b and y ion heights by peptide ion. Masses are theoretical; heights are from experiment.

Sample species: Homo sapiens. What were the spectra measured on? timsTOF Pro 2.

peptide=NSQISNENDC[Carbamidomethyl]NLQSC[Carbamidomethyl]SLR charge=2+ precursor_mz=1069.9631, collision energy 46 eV
330.141 = 100 "b3" / 375.235 = 52 "y3" / 443.225 = 25 "b4" / 530.257 = 31 "b5" / 535.266 = 17 "y4"
622.298 = 50 "y5" / 750.356 = 28 "y6" / 773.342 = 33 "b7" / 863.440 = 24 "y7" / 887.385 = 15 "b8"
977.483 = 24 "y8" / 1002.412 = 33 "b9" / 1389.570 = 30 "b12"

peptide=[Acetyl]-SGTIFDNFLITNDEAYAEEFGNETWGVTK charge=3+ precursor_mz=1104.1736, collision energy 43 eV
248.160 = 84 "y2" / 590.330 = 35 "y5" / 634.301 = 74 "y11++" / 663.298 = 67 "b6" / 691.377 = 39 "y6"
698.823 = 42 "y12++" / 734.341 = 55 "y13++" / 820.420 = 28 "y7" / 934.463 = 49 "y8" / 991.484 = 59 "y9"
1030.448 = 49 "y18++" / 1080.971 = 100 "y19++" / 1138.553 = 25 "y10" / 1150.578 = 37 "b10" / 1194.056 = 81 "y21++"
1267.590 = 20 "y22++"

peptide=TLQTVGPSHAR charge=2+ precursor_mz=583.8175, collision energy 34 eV
343.198 = 44 "b3" / 444.245 = 17 "b4" / 470.247 = 37 "y4" / 567.300 = 28 "y5" / 624.321 = 29 "y6"
723.390 = 100 "y7" / 824.437 = 85 "y8" / 952.496 = 45 "y9" / 1065.580 = 19 "y10"

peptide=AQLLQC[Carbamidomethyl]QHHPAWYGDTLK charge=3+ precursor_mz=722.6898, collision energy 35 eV
361.245 = 100 "y3" / 426.271 = 48 "b4" / 594.296 = 71 "y10++" / 696.356 = 36 "y6" / 870.899 = 67 "y14++"
882.436 = 85 "y7" / 927.441 = 31 "y15++" / 1050.526 = 37 "y9" / 1116.537 = 23 "b9" / 1324.643 = 40 "y11"

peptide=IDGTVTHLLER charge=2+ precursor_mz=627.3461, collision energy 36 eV
387.187 = 34 "b4" / 417.246 = 25 "y3" / 486.256 = 49 "b5" / 530.330 = 73 "y4" / 667.389 = 72 "y5"
768.436 = 100 "y6" / 837.446 = 30 "b8" / 867.505 = 13 "y7" / 950.531 = 31 "b9" / 968.552 = 35 "y8"
1025.574 = 53 "y9" / 1079.573 = 18 "b10" / 1140.601 = 31 "y10"

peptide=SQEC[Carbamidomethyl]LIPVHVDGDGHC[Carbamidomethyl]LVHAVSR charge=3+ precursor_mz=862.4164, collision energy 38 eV
262.151 = 27 "y2" / 345.140 = 72 "b3" / 432.257 = 51 "y4" / 505.171 = 50 "b4" / 569.315 = 30 "y5"
618.255 = 40 "b5" / 654.317 = 100 "y12++" / 668.384 = 33 "y6" / 711.831 = 65 "y13++" / 731.339 = 33 "b6"
761.365 = 56 "y14++" / 828.392 = 19 "b7" / 829.894 = 58 "y15++" / 927.955 = 61 "y17++" / 941.499 = 51 "y8"
984.497 = 40 "y18++" / 1041.039 = 35 "y19++" / 1064.519 = 34 "b9" / 1077.496 = 55 "b19++" / 1113.015 = 46 "b20++"
1121.054 = 53 "y20++" / 1135.579 = 10 "y10" / 1185.576 = 32 "y21++" / 1422.654 = 52 "y13"

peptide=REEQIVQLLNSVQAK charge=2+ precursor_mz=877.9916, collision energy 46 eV
346.208 = 73 "y3" / 445.277 = 54 "y4" / 532.309 = 54 "y5" / 543.252 = 31 "b4" / 646.352 = 54 "y6"
656.336 = 36 "b5" / 755.405 = 54 "b6" / 759.436 = 62 "y7" / 872.520 = 65 "y8" / 883.463 = 48 "b7"
996.547 = 74 "b8" / 1000.579 = 55 "y9" / 1109.631 = 100 "b9" / 1223.674 = 63 "b10" / 1310.706 = 20 "b11"

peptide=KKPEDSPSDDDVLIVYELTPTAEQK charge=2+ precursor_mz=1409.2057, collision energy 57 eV
598.320 = 44 "b5" / 673.352 = 88 "y6" / 774.399 = 71 "y7" / 887.483 = 61 "y8" / 984.463 = 67 "b9"
1099.490 = 62 "b10" / 1179.589 = 100 "y10"

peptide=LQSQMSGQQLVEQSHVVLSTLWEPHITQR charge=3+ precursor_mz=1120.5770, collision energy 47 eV
404.225 = 99 "y3" / 588.281 = 57 "b5" / 675.313 = 23 "b6" / 684.357 = 76 "y11++" / 751.421 = 48 "y6"
880.464 = 39 "y7" / 940.470 = 100 "b17++" / 952.013 = 35 "y16++" / 988.452 = 54 "b9" / 1066.543 = 44 "y8"
1080.563 = 46 "y18++" / 1130.098 = 96 "y19++" / 1186.640 = 59 "y20++" / 1200.604 = 31 "b11" / 1314.698 = 49 "y22++"
1386.725 = 54 "y24++" / 1559.791 = 58 "y27++"

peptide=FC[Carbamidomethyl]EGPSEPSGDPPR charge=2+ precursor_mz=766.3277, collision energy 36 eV
308.106 = 40 "b2" / 369.224 = 73 "y3" / 484.251 = 27 "y4" / 494.170 = 26 "b4" / 628.305 = 26 "y6"
678.255 = 34 "b6" / 725.358 = 100 "y7" / 807.298 = 31 "b7" / 854.400 = 22 "y8" / 941.432 = 17 "y9"
991.383 = 22 "b9" / 1038.485 = 34 "y10" / 1095.506 = 40 "y11" / 1163.431 = 25 "b11" / 1224.549 = 30 "y12"

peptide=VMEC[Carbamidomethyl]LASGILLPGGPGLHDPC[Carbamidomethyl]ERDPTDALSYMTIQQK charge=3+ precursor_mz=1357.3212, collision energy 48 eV
403.230 = 100 "y3" / 617.362 = 58 "y5" / 704.311 = 41 "b6" / 748.402 = 40 "y6" / 791.343 = 41 "b7"
961.448 = 68 "b9" / 1074.532 = 46 "b10" / 1187.616 = 26 "b11" / 1442.174 = 67 "y26++" / 1683.827 = 60 "y31++"

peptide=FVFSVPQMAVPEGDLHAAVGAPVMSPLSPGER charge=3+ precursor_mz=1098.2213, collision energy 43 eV
394.213 = 36 "b3" / 458.236 = 71 "y4" / 481.245 = 85 "b4" / 580.313 = 45 "b5" / 755.405 = 5 "y7"
842.437 = 29 "y8" / 1007.502 = 37 "b9" / 1094.047 = 63 "y22++" / 1106.570 = 42 "b10" / 1111.059 = 34 "b22++"
1169.598 = 21 "y11" / 1179.099 = 20 "y24++" / 1244.620 = 44 "y25++" / 1357.175 = 100 "y27++"

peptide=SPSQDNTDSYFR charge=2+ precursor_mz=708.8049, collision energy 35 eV
400.183 = 36 "b4" / 485.251 = 77 "y3" / 515.210 = 43 "b5" / 572.283 = 80 "y4" / 629.253 = 100 "b6"
687.310 = 90 "y5" / 788.357 = 56 "y6" / 845.327 = 91 "b8" / 902.400 = 31 "y7" / 1017.427 = 63 "y8"
1145.486 = 72 "y9" / 1232.518 = 85 "y10"